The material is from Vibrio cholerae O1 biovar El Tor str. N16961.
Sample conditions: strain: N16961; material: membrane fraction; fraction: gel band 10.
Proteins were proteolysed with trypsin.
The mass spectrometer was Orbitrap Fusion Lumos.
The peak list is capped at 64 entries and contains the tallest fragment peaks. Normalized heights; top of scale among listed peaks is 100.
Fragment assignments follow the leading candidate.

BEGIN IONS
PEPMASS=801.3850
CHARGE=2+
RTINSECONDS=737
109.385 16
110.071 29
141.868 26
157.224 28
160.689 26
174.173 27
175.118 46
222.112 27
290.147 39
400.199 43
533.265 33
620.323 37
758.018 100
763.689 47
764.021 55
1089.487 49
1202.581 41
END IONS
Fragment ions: 175.118: y1 +R, 1089.487: y10, 1202.581: y11 +L, 400.199: b3 +VYH, 110.071: Imm-H
ID: VYHLEQGTSHTSSR (tentative, 60%)
Neutral mass: 1600.755 Da